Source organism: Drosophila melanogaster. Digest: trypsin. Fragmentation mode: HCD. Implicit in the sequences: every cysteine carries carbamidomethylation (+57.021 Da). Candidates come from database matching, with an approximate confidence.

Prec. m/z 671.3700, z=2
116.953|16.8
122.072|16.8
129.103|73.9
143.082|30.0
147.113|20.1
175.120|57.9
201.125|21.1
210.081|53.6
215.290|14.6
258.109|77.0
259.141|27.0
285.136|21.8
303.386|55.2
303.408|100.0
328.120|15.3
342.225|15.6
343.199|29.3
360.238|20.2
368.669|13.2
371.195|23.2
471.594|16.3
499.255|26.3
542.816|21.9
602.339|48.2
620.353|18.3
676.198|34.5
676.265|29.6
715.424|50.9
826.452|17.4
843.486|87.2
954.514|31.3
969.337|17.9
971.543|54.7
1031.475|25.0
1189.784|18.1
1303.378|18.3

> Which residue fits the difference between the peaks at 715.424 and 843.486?
The residue matching the gap of 128.062 is glutamine (Q), residue mass 128.059.

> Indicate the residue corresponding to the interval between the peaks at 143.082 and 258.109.
That is a gap of 115.027, so it matches aspartate (D) (residue mass 115.027).

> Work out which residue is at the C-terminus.
Lysine, symbol K.

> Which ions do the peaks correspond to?
  843.486 y7
  258.109 b3
  129.103 y1-H2O
  971.543 y8
  715.424 y6
  602.339 y5
  954.514 y8-NH3
  143.082 b2
  343.199 a4
  499.255 b5
  371.195 b4
  542.816 y9 2+
  360.238 y3
  147.113 y1
  826.452 y7-NH3
  342.225 y3-H2O

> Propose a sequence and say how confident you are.
* AADLQQLQNGRK (prob. 0.99)

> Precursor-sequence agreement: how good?
The computed m/z is 671.3653; the error is therefore +7.0 ppm.

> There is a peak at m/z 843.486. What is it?
Assignment for m/z 843.486: y7, i.e. the last 7 residues (QLQNGRK), charge 1+.

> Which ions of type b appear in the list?
b2, b3, b4 and b5.

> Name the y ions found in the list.
y1, y3, y5, y6, y7, y8 and y9.